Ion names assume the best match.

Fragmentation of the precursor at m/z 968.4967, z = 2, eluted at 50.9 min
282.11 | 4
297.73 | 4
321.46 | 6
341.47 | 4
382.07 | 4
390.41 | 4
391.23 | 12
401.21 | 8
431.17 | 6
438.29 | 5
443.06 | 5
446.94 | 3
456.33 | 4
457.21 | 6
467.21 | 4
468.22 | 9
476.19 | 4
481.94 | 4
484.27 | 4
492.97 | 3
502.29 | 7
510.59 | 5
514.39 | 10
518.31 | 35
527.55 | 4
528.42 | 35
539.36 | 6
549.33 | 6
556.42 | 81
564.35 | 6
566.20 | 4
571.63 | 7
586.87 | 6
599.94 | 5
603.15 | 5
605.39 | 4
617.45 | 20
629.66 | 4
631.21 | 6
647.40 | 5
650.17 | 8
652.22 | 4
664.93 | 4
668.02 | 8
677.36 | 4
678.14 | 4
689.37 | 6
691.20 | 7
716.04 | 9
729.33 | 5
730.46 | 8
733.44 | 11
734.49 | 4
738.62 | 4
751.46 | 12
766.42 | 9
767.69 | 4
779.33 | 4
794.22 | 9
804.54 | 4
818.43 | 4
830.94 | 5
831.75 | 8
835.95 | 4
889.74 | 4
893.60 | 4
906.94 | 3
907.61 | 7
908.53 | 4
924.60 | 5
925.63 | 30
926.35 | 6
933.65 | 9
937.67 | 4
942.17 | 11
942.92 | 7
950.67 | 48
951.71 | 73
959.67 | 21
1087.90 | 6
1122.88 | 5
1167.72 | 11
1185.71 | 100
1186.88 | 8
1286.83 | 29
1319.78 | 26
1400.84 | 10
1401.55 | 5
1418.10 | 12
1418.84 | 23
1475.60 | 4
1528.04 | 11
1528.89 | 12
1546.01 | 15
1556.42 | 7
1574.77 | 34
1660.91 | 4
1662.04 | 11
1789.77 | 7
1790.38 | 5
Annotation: 518.31 y5, 617.45 y6, 730.46 y7, 959.67 y9, 1185.71 y11, 1286.83 y12, 1546.01 y14, 1660.91 y15, 391.23 b3, 751.46 b6, 1319.78 b11, 1418.84 b12, 1574.77 b14, 1662.04 b15, 1167.72 y11-H2O, 1528.89 y14-NH3, 502.29 b4-NH3, 733.44 b6-H2O, 831.75 y8 or b15 2+, 1400.84 b12-H2O or y13-NH3, 1186.88 y11 iso1
Peptide: KFDQMTPEQTIVGVSQK (99%)
Modified residues: none
Molecular formula: C84H138N22O28S
Calculated monoisotopic mass: 1934.9772 Da
Matched intensity: 38%
Cleavages seen: 10 of 16
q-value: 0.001
Organism: Saccharomyces cerevisiae
Observed mass: 1934.979 Da

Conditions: Organism of origin: Saccharomyces cerevisiae. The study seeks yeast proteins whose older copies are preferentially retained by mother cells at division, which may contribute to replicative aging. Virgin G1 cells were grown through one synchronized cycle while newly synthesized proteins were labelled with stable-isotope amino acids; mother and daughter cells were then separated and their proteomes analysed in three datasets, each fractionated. Digestion: trypsin. Tandem mass spectra were obtained on LTQ Orbitrap. Fragment masses are of low resolution, good to about 0.5 m/z.